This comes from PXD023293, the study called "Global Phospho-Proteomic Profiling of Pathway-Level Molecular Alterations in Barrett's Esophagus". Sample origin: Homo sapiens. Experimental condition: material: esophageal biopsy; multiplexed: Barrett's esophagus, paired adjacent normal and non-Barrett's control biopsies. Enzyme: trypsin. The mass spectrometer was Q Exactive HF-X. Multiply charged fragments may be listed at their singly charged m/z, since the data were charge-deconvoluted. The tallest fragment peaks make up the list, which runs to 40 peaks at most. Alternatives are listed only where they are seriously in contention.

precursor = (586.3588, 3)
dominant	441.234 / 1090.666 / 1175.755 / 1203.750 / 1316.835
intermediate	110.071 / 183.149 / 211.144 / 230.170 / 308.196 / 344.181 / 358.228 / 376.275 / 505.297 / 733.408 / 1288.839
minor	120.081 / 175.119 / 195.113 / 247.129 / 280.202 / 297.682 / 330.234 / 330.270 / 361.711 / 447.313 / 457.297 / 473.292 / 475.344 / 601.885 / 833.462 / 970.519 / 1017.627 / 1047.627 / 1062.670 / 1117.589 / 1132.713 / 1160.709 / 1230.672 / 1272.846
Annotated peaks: 247.129 is y2, 344.181 is y3, 441.234 is y4, 358.228 is b1, 505.297 is b2, 733.408 is b4, 1090.666 is b5, 1203.750 is b6, 1316.835 is b7, 330.234 is a1, 1062.670 is a5, 1175.755 is a6, 1288.839 is a7, 183.149 is int LP-CO, 195.113 is int PP, 211.144 is int LP, 308.196 is int LPP, 473.292 is int DK[+229.1629], 120.081 is Imm-F, 230.170 is cleaved tag
Candidates:
1. [+229.1629]-QFIDK[+229.1629]LLPPID, 0.99
Elemental formula: C78[13C]8H139N15[15N]2O21; Theoretical neutral mass: 1756.0541 Da; Share of listed intensity explained: 84%; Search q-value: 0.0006; Species: Homo sapiens; Measured neutral mass: 1756.055 Da; Order not fixed by the main ion series: I3-D4, I10-D11